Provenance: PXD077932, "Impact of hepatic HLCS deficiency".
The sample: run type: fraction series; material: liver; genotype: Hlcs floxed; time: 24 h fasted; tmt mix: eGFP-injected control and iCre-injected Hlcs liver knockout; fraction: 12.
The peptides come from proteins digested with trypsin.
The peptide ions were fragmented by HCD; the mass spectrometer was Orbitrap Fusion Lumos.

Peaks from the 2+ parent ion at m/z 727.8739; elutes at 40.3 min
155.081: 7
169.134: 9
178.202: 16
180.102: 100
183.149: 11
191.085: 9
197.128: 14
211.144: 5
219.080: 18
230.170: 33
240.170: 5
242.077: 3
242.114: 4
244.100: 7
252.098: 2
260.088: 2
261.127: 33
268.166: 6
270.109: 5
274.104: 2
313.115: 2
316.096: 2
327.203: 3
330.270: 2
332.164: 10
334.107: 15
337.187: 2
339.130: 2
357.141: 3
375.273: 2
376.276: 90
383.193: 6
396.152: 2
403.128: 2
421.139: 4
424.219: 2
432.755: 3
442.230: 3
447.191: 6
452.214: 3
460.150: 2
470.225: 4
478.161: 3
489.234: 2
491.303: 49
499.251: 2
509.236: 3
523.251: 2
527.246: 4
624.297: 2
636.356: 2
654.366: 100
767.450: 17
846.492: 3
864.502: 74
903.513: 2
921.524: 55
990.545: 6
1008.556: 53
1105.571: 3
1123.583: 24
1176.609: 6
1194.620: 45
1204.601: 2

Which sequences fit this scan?
IM(ox)ADSGPIYDK(tmt)
Estimated probability: 0.99
Alternatives: nothing close

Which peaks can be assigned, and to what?
| m/z | ion |
|---|---|
| 155.08 | internal GP |
| 183.15 | internal PI-CO |
| 191.09 | internal M(ox)A-CO |
| 197.13 | b(2)-CH4SO |
| 211.14 | internal PI |
| 219.08 | internal M(ox)A |
| 230.17 | whole tag |
| 242.08 | internal DSG-H2O |
| 242.11 | internal SGP |
| 260.09 | internal DSG |
| 261.13 | b(2) |
| 268.17 | b(3)-CH4SO |
| 274.10 | internal ADS |
| 332.16 | b(3) |
| 334.11 | internal M(ox)AD |
| 357.14 | internal DSGP |
| 376.28 | y(1) |
| 383.19 | b(4)-CH4SO |
| 421.14 | internal M(ox)ADS |
| 432.76 | y(5)++ |
| 447.19 | b(4) |
| 470.23 | b(5)-CH4SO |
| 489.23 | internal PIYD |
| 491.30 | y(2) |
| 527.25 | b(6)-CH4SO |
| 624.30 | b(7)-CH4SO |
| 636.36 | y(3)-H2O |
| 654.37 | y(3) |
| 767.45 | y(4) |
| 846.49 | y(5)-H2O |
| 864.50 | y(5) |
| 903.51 | y(6)-H2O |
| 921.52 | y(6) |
| 990.55 | y(7)-H2O |
| 1008.56 | y(7) |
| 1105.57 | y(8)-H2O |
| 1123.58 | y(8) |
| 1176.61 | y(9)-H2O |
| 1194.62 | y(9) |